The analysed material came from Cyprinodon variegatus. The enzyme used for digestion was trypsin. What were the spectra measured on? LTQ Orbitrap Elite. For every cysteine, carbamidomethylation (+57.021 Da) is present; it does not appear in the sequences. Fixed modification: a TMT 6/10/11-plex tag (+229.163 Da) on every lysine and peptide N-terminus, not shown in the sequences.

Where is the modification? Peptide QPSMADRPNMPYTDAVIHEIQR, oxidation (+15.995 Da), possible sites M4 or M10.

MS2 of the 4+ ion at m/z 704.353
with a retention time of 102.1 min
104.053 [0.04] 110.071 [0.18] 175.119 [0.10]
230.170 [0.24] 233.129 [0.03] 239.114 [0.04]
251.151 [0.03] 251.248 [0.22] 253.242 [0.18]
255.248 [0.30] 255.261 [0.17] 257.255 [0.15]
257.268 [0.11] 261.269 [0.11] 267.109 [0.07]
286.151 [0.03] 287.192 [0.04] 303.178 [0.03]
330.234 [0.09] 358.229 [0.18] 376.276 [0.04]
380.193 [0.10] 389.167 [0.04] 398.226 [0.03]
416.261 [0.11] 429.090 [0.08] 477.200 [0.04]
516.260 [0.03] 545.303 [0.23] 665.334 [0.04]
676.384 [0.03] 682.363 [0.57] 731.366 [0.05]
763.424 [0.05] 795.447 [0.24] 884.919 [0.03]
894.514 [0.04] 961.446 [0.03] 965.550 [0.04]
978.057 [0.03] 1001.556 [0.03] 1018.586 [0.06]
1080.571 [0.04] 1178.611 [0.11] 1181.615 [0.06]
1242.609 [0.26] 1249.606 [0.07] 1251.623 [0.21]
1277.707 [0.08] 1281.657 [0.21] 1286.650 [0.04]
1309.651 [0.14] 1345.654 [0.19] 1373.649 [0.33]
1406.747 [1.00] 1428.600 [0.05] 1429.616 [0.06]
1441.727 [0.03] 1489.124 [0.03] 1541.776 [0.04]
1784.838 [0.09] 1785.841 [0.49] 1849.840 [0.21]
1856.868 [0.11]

Ion(s) b7++ at 516.260 and b9 at 1242.609: match for M4, no match for M10. The modification is located at M4, i.e. QPSM(+15.99)ADRPNMPYTDAVIHEIQR.

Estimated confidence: secure, 98%
Fragment assignments:
175.119: y1
303.178: y2
416.261: y3
545.303: y4
682.363: y5
795.447: y6
398.226: y6++
894.514: y7
965.550: y8
1080.571: y9
358.229: b1
516.260: b7++
1242.609: b9
1373.649: b10
1849.840: b14
286.151: y2-NH3
665.334: y5-NH3
1178.611: b9-CH4SO
1309.651: b10-CH4SO
1785.841: b14-CH4SO
1856.868: b15-CH4SO
330.234: a1
1345.654: a10
380.193: internal IHE
477.200: internal PYTD
104.053: immonium M
110.071: immonium H
230.170: intact tag